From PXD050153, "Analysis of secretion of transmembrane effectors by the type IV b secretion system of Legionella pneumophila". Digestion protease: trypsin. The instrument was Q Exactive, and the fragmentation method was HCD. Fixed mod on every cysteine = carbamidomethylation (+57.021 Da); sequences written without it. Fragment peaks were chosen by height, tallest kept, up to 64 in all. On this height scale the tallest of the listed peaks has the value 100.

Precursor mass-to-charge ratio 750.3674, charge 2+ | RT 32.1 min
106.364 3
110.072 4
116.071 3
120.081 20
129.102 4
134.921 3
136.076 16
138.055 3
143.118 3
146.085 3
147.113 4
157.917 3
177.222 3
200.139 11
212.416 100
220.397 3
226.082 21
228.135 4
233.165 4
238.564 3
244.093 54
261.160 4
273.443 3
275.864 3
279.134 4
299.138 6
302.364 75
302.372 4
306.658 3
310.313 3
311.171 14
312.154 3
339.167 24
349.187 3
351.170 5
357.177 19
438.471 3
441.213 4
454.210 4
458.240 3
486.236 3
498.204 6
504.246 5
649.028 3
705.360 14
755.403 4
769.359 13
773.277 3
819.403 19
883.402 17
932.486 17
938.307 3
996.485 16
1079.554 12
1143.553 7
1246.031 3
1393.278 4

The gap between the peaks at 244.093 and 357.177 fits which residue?
The separation is 113.084, consistent with leucine or isoleucine (L/I) at residue mass 113.084.

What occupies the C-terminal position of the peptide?
K = lysine.

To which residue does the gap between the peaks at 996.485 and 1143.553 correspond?
Observed difference: 147.068. Matching residue: phenylalanine (F). Residue mass: 147.068.

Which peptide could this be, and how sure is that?
1. ENIFLNGTIM[Oxidation]GM[Oxidation]K (secure, 99%)

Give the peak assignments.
[(244.093, "b2"), (339.167, "b3-H2O"), (226.082, "b2-H2O"), (120.081, "imm. F"), (357.177, "b3"), (819.403, "y8-CH4SO"), (932.486, "y9-CH4SO"), (883.402, "y8"), (996.485, "y9"), (705.360, "y7-CH4SO"), (769.359, "y7"), (1079.554, "y10-CH4SO"), (1143.553, "y10"), (498.204, "y4"), (504.246, "b4"), (351.170, "y3"), (147.113, "y1"), (129.102, "y1-H2O"), (486.236, "b4-H2O")]

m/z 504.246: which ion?
Identity of m/z 504.246: b4 - the first 4 residues (ENIF), charge 1+.

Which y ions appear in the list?
y1, y3, y4, y7, y8, y9 and y10.

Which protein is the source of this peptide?
ATP-binding cassette domain-containing protein (JBK99_10700, A0AAN2RPH7), residues 145 to 157 (other genes whose proteins hold it: 2).

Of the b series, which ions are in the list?
b2, b3 and b4.